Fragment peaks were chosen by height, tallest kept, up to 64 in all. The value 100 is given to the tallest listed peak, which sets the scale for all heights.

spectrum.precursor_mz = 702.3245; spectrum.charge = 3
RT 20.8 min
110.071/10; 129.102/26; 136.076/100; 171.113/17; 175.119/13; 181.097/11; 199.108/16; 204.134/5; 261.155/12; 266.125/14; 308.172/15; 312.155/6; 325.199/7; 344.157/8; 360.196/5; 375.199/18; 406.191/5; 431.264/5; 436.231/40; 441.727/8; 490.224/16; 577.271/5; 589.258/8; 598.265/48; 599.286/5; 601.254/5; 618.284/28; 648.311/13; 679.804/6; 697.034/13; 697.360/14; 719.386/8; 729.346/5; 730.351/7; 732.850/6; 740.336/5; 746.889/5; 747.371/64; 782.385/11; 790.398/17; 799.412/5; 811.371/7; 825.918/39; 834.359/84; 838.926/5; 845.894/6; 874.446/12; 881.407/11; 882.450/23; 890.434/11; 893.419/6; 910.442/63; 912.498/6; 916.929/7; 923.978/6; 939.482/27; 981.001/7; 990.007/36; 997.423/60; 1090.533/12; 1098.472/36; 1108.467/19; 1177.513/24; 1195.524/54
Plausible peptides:
  GIHQPDVYPTYSEQDAER (high)
Molecular formula: C91H133N25O33 | Explained intensity: 62% | Cleavages seen: 12 of 17 | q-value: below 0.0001 | Protein match: Beta-lactamase domain protein (Amuc_0238, B2UMD2) | Protein positions: 119-136 | Precursor neutral mass: 2103.952 Da | Residues whose order the peaks leave open: G1-I2, P5-D6, V7-Y8, S12-E13, A16-E17
Ion assignments: 175.119 = y1+, 375.199 = y3+, 490.224 = y4+, 618.284 = y5+, 834.359 = y7+, 997.423 = y8+, 1098.472 = y9+, 1195.524 = y10+, 598.265 = y10++, 171.113 = b2+, 308.172 = b3+, 436.231 = b4+, 648.311 = b6+, 910.442 = b8+, 601.254 = y5-NH3+, 1177.513 = y10-H2O+, 589.258 = y10-H2O++, 730.351 = b7-NH3+, 893.419 = b8-NH3+, 1090.533 = b10-H2O+, 882.450 = a8+, 181.097 = internal PT-H2O, 199.108 = internal PT, 266.125 = internal HQ, 312.155 = internal PDV, 110.071 = imm H, 136.076 = imm Y

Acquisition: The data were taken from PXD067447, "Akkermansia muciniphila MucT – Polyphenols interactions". Species of origin: Akkermansia muciniphila ATCC BAA-835. Recorded for this sample: strain: MucT (ATCC BAA-835); material: cells; medium: basal medium; treatment: vehicle control; time: 21 h. Digestion protease: trypsin. Setup: Orbitrap Exploris 480, HCD.